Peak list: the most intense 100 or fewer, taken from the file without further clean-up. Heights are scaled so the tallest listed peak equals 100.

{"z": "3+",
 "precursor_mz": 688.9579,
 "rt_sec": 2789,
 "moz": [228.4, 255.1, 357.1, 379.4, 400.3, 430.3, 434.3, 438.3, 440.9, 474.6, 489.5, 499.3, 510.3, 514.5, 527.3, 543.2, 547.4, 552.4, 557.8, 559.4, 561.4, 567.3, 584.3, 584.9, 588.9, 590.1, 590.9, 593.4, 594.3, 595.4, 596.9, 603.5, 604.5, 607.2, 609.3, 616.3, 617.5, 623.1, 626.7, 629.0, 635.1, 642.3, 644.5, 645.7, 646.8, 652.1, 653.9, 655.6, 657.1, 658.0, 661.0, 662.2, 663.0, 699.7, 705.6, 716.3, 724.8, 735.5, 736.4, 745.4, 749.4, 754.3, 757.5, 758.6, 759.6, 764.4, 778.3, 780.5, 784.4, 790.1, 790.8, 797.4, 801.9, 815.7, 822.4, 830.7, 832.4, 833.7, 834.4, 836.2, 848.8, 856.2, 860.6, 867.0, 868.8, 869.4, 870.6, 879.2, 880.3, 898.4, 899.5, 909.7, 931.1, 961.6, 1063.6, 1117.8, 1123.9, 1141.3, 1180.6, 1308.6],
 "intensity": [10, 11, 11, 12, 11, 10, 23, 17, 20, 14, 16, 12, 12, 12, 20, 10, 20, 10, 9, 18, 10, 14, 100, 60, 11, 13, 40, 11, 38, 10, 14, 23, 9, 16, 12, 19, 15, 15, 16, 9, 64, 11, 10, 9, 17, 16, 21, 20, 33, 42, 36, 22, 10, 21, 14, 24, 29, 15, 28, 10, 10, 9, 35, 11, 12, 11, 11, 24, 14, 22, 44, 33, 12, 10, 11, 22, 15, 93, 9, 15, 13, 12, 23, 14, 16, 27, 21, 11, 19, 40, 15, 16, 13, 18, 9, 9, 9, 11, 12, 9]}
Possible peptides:
  GGDVASM[Oxidation]YTPNAQYC[Carbamidomethyl]QMR: very strong, 99%
Modifications: oxidation on M7 and carbamidomethylation on C15
Elemental formula: C84H129N25O30S3
Precursor mass error: +0.9 ppm
Explained intensity: 33%
Backbone bonds with an ion: 9 of 17
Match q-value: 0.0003
Organism: Homo sapiens
Neutral mass: 2063.852 Da
Assignments: 434.3 [y3], 594.3 [y4], 757.5 [y5], 379.4 [y5++], 584.3 [y9++], 635.1 [y10++], 716.3 [y11++], 790.1 [y12++], 833.7 [y13++], 400.3 [b5], 797.4 [b8], 898.4 [b9], 1180.6 [b12], 590.9 [b12++], 1308.6 [b13], 736.4 [b14++], 616.3 [b7-H2O], 595.4 [y4 isotope], 758.6 [y5 isotope], 899.5 [b9 isotope]

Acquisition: Organism(s): Homo sapiens. Recorded for this sample: material: blood plasma, immunodepleted of 14 abundant proteins. Protease used: trypsin. These are CID spectra acquired on LTQ Orbitrap Elite. Fragment masses are of low resolution, good to about 0.5 m/z.